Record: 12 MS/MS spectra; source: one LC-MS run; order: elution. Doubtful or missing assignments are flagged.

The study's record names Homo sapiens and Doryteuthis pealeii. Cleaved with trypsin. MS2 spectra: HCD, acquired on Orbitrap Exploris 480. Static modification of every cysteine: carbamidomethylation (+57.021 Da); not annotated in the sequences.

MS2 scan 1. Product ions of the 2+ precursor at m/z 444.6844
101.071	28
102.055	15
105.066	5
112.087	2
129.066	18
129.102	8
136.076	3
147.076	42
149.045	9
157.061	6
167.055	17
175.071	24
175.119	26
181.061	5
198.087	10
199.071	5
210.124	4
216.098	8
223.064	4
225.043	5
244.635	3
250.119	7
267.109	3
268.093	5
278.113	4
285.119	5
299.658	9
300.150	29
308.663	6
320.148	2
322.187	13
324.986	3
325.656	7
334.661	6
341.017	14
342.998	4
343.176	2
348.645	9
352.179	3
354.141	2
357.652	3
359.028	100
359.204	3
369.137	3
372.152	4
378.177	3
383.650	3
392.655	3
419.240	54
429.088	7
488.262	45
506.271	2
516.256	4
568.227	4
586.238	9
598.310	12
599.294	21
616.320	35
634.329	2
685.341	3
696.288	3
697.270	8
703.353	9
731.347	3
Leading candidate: SSQS(+79.97)PFR (confidence 99%)
Mods: phosphorylation on S4
Monoisotopic mass: 887.3538 Da
Measured neutral mass: 887.354 Da
Fragment annotation: y3 at 419.24, y4-H3PO4 at 488.26, a2 at 147.08, y5-H3PO4 at 616.32, Q immonium at 101.07, y1 at 175.12, b2 at 175.07, y2 at 322.19, int(SQ-H2O) at 198.09, y4 at 586.24, y5-H2O^2+ at 348.65, y6-H3PO4 at 703.35, int(SQ) at 216.10, y5-NH3 at 697.27, b2-H2O at 157.06, y5-H3PO4^2+ at 308.66, b3-H2O at 285.12, y4-H2O at 568.23, b4-H3PO4 at 372.15, y5-H2O at 696.29, y6-NH3^2+ at 392.66, y5^2+ at 357.65, y6-H3PO4^2+ at 352.18, y4-H3PO4^2+ at 244.64, R-NH3 immonium at 112.09

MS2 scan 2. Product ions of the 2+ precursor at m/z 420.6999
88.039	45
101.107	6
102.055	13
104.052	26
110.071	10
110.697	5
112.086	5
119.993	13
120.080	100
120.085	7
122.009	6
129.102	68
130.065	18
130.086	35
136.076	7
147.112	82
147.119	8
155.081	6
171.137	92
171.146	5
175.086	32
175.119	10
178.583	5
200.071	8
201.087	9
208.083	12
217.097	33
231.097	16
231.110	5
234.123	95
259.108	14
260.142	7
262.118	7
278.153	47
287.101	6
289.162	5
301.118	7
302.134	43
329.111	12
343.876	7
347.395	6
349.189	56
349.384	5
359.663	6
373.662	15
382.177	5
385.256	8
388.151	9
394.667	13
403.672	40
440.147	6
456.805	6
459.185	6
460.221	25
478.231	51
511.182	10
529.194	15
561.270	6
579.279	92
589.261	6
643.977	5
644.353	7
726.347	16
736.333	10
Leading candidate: NFTEAMK (confidence 95%)
Mods: none
Monoisotopic mass: 839.3847 Da
Measured neutral mass: 839.385 Da
Fragment annotation: F immonium at 120.08, a2 at 234.12, y5 at 579.28, y1 at 147.11, y1-H2O at 129.10, y3 at 349.19, y4 at 478.23, y2 at 278.15, int(TEA) at 302.13, y1-NH3 at 130.09, M immonium at 104.05, y4-H2O at 460.22, int(TE) at 231.10, y6 at 726.35, E immonium at 102.06, int(EA) at 201.09, b2 at 262.12, y2-H2O at 260.14, y5-H2O at 561.27, K immonium at 101.11

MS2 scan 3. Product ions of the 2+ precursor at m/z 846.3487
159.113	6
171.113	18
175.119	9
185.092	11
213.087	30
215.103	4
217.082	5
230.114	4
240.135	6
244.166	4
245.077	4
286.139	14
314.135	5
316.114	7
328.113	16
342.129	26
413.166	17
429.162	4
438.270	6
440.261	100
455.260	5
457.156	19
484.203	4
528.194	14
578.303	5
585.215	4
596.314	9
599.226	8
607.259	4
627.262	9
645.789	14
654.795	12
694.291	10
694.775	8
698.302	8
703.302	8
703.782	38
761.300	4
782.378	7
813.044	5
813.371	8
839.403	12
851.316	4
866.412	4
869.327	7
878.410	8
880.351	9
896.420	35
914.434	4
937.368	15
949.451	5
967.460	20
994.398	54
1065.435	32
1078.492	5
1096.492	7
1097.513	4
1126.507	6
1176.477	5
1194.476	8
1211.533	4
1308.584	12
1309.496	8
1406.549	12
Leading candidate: no peptide assigned
Measured neutral mass: 1690.683 Da

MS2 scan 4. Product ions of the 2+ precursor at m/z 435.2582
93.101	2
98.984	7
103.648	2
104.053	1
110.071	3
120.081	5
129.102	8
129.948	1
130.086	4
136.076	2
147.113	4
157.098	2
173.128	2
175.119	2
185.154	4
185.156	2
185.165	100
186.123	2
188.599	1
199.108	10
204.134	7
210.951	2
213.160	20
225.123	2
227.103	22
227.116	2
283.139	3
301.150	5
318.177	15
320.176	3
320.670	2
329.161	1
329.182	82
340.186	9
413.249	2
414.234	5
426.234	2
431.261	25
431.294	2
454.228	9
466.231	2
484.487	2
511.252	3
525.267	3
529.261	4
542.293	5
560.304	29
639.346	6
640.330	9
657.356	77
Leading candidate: VIPELNGK (confidence 95%)
Mods: none
Monoisotopic mass: 868.5018 Da
Measured neutral mass: 868.502 Da
Fragment annotation: a2 at 185.17, y6^2+ at 329.18, y6 at 657.36, y5 at 560.30, y4 at 431.26, int(PE) at 227.10, b2 at 213.16, y3 at 318.18, int(PE-CO) at 199.11, int(IPE) at 340.19, int(PELN) at 454.23, y6-NH3 at 640.33, y1-H2O at 129.10, y2 at 204.13, y6-H2O at 639.35, y3-NH3 at 301.15, y5-H2O at 542.29, y4-NH3 at 414.23, y1-NH3 at 130.09, y1 at 147.11, y6-H2O^2+ at 320.18, int(PELNG) at 511.25, y4-H2O at 413.25, y6-NH3^2+ at 320.67, y2-H2O at 186.12

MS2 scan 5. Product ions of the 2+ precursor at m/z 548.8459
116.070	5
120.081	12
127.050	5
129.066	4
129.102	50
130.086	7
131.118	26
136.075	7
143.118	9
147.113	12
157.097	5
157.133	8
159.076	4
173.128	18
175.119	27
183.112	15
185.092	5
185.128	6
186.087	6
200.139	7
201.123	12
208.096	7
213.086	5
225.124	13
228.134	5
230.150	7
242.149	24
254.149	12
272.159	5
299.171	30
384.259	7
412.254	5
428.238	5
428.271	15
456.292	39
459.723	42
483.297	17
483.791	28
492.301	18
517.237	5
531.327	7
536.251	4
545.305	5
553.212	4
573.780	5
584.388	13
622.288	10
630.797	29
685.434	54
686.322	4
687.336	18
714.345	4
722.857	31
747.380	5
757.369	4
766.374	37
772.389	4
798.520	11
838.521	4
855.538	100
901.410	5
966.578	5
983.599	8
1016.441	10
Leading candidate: LQGLPTALKR (confidence 35%); or QLGLPTALKR (confidence 20%)
The order of two neighbouring residues is in doubt.
Measured neutral mass: 1095.677 Da
Fragment annotation for the first candidate: y8 at 855.54, y6 at 685.43, b3 at 299.17, y9-NH3^2+ at 483.79, y1 at 175.12, b2 at 242.15, y9^2+ at 492.30, y9-H2O^2+ at 483.30, y8^2+ at 428.27, b2-NH3 at 225.12, y7 at 798.52, y9 at 983.60, a4 at 384.26, b4 at 412.25, y9-NH3 at 966.58

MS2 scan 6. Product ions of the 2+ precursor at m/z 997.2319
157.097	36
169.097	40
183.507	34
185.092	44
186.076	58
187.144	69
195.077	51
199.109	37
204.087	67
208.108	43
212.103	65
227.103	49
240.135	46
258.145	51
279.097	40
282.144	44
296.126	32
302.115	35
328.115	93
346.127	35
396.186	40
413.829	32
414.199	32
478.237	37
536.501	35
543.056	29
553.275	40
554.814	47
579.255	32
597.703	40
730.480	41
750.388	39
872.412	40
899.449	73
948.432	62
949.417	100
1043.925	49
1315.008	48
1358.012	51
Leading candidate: unidentified
Measured neutral mass: 1992.449 Da

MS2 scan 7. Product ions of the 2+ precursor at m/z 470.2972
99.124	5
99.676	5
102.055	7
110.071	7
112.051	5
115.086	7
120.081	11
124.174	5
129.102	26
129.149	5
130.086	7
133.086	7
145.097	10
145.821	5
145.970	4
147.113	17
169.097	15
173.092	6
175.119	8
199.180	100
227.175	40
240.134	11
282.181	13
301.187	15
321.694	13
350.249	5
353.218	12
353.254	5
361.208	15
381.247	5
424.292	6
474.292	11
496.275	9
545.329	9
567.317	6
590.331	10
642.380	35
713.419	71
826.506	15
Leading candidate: IIAPALVDK (confidence 99%)
Mods: none
Monoisotopic mass: 938.5801 Da
Measured neutral mass: 938.580 Da
Fragment annotation: a2 at 199.18, y7 at 713.42, b2 at 227.18, y6 at 642.38, y1-H2O at 129.10, y1 at 147.11, int(AP) at 169.10, y3 at 361.21, y8 at 826.51, y6^2+ at 321.69, int(IAP) at 282.18, int(IAPA) at 353.22, y4 at 474.29, int(APA) at 240.13, int(PALVD) at 496.28, y5 at 545.33, y1-NH3 at 130.09, int(PALV) at 381.25

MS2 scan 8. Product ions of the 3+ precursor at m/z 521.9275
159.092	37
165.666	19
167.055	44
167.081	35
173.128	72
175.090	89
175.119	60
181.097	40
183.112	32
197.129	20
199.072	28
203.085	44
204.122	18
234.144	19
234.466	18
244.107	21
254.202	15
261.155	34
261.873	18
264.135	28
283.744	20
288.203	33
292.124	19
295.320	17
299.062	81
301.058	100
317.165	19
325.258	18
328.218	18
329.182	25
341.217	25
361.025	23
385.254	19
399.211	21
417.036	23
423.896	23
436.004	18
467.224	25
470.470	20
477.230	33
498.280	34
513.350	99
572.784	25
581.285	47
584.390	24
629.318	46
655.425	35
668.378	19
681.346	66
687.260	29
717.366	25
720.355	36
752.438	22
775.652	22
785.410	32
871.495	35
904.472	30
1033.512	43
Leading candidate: MASLQEAIKDSENK (confidence 95%)
Mods: none
Monoisotopic mass: 1562.7610 Da
Measured neutral mass: 1562.761 Da
Fragment annotation: a2 at 175.09, y12^2+ at 681.35, y10^2+ at 581.29, y11-NH3^2+ at 629.32, b2 at 203.09, y9 at 1033.51, y6 at 720.36, y2 at 261.16, y4 at 477.23, y8 at 904.47, int(SLQ) at 329.18, y10-NH3^2+ at 572.78

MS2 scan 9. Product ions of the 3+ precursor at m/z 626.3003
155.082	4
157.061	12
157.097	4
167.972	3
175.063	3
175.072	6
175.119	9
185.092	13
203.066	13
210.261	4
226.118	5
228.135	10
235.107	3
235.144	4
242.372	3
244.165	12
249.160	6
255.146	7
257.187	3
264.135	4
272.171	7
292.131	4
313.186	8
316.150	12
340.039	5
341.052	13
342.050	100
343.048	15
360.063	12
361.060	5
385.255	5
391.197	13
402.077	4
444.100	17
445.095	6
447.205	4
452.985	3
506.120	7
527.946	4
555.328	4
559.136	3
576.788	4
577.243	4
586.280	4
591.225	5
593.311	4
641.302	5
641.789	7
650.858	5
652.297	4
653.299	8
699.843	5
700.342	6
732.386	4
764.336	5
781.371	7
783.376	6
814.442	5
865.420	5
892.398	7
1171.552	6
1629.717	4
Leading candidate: SDLYVQYVQQGGKS(+79.97)PK (confidence 98%)
Mods: phosphorylation on S14
Monoisotopic mass: 1875.8768 Da
Measured neutral mass: 1875.879 Da
Fragment annotation: b2 at 203.07, int(YVQ) at 391.20, b3 at 316.15, y2 at 244.17, y6 at 653.30, y3-H3PO4 at 313.19, y8-NH3 at 892.40, y11-NH3^2+ at 641.79, y12^2+ M+1 at 700.34, a2 at 175.07, y10 at 1171.55, y12-H3PO4^2+ at 650.86, y11-H2O^2+ at 641.30, y12^2+ at 699.84, y7-NH3 at 764.34, y3-H3PO4^2+ at 157.10, y6-H3PO4 at 555.33, y10^2+ at 586.28, y13-H3PO4^2+ at 732.39

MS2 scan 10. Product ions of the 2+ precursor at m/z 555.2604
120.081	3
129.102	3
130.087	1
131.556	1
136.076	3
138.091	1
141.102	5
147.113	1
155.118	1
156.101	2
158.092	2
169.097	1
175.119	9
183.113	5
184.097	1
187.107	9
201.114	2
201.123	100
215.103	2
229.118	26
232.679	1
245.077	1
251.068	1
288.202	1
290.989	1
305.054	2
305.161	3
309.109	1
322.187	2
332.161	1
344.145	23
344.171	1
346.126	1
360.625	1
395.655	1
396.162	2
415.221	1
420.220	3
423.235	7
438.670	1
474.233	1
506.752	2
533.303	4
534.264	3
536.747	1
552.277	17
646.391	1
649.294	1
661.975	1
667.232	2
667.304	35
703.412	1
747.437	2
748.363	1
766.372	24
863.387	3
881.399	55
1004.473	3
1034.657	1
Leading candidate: DLDVDETFR (confidence 98%)
Mods: none
Monoisotopic mass: 1108.5037 Da
Measured neutral mass: 1108.506 Da
Fragment annotation: a2 at 201.12, y7 at 881.40, y5 at 667.30, b2 at 229.12, y6 at 766.37, b3 at 344.15, y4 at 552.28, y1 at 175.12, int(DV-CO) at 187.11, y3 at 423.24, y2-NH3 at 305.16, F immonium at 120.08, y7-H2O at 863.39, y4-H2O at 534.26, int(DV) at 215.10, y2 at 322.19, y1-NH3 at 158.09, y5-H2O at 649.29, int(DET) at 346.13, y6-H2O at 748.36, int(DE) at 245.08

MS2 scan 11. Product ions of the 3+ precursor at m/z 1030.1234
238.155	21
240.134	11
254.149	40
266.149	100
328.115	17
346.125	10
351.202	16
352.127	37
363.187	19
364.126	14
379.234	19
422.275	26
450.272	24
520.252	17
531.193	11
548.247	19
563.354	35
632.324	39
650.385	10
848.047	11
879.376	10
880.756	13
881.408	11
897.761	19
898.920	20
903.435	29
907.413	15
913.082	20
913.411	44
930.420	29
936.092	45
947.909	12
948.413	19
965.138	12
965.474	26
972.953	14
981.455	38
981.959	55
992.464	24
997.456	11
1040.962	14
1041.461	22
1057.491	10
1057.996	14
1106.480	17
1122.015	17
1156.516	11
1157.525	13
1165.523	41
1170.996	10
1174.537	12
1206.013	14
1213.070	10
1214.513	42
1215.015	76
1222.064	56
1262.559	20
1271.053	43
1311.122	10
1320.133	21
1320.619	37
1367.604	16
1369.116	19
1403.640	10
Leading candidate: ALS(+79.97)PVLSEMSVHSTAMSHTSRS(+79.97)PTASEK (confidence 55%); or ALS(+79.97)PVLSEMSVHSTAMS(+79.97)HTSRSPTASEK (confidence 20%); or ALS(+79.97)PVLSEMSVHSTAMSHTS(+79.97)RSPTASEK (confidence 10%); or ALS(+79.97)PVLSEMSVHSTAMSHT(+79.97)SRSPTASEK (confidence 5%)
The doubt is over which residue is modified.
Measured neutral mass: 3087.348 Da
Fragment annotation for the first candidate: y22^2+ M+1 at 1215.02, y23-H3PO4^2+ at 1222.06, y25^3+ M+1 at 913.41, y23^2+ at 1271.05, y22^2+ at 1214.51, y22-H3PO4^2+ at 1165.52, b3-H3PO4 at 254.15, y6 at 632.32, b3 at 352.13, b6-H3PO4 at 563.35, b5-H3PO4 at 450.27, y19^2+ M+1 at 1041.46, y25-H3PO4^2+ at 1320.13, y25^3+ at 913.08, y17-H3PO4^2+ at 898.92, y11-H2O at 1262.56, y17^2+ M+1 at 948.41, y25^2+ at 1369.12, y3 at 363.19, b5 at 548.25, a5 at 520.25, y20^2+ at 1106.48, y21-H3PO4^2+ at 1122.02, b4-H3PO4 at 351.20, y12 at 1367.60, y19^2+ at 1040.96, y20-H3PO4^2+ M+1 at 1058.00, int(S(+79.97)PV) at 364.13, y22-NH3^2+ at 1206.01, y17^2+ at 947.91, b7-H3PO4 at 650.39, y21^2+ at 1171.00, y16^2+ at 879.38, y26-H3PO4^2+ at 1403.64, y20-H3PO4^2+ at 1057.49

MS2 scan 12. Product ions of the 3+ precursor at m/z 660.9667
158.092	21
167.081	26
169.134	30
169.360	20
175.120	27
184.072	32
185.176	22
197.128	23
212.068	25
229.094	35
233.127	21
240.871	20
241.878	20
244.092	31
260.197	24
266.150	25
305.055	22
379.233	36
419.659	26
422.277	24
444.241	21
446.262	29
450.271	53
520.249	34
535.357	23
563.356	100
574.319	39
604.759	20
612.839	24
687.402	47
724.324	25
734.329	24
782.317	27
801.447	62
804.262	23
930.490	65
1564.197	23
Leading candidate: unknown
Measured neutral mass: 1979.878 Da